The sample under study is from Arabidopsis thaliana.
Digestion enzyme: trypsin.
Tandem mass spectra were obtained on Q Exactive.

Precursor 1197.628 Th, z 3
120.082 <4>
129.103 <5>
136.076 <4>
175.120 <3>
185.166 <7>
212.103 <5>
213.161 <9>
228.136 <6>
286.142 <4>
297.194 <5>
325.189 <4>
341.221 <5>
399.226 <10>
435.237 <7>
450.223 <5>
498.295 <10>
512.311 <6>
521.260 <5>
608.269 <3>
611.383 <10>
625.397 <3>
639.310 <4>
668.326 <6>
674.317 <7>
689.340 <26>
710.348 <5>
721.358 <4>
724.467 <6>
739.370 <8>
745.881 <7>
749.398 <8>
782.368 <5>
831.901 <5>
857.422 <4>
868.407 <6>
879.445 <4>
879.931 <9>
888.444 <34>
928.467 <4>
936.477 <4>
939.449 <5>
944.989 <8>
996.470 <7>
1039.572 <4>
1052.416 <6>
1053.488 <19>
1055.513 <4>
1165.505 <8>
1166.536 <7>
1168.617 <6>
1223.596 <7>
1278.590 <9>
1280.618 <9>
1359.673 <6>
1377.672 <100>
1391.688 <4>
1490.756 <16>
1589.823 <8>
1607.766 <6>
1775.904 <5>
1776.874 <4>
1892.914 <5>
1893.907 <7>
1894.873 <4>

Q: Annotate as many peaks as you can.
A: 450.223 = y4 | 521.260 = y5 +A | 668.326 = y6 +F | 739.370 = y7 +A | 868.407 = y8 +E | 939.449 = y9 +A | 996.470 = y10 +G | 1053.488 = y11 +G | 1223.596 = y13 +GL | 1280.618 = y14 +G | 1377.672 = y15 +P | 689.340 = y15++ | 1490.756 = y16 +L | 745.881 = y16++ | 1589.823 = y17 +V | 213.161 = b2 +LV | 399.226 = b4 +AD | 498.295 = b5 +V | 611.383 = b6 +L | 724.467 = b7 +L | 1039.572 = b10 +DEA | 1168.617 = b11 +E | 749.398 = b14++ +KNS | 888.444 = b16++ +YD | 944.989 = b17++ +L | 129.103 = y1-H2O | 721.358 = y7-H2O | 1359.673 = y15-H2O | 879.445 = b16-H2O++ | 879.931 = b16-NH3++ | 936.477 = b17-NH3++ | 185.166 = a2 | 212.103 = PGG internal | 228.136 = GGL internal | 286.142 = VAD internal | 325.189 = LPGG internal | 120.082 = imm F | 136.076 = imm Y

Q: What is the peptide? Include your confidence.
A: LVADVLLDEAEKNSYDLIVLPGGLGGAEAFASSEK (0.99)

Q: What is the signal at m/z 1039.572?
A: At m/z 1039.572: b10, corresponding to the first 10 residues (LVADVLLDEA), charge 1+.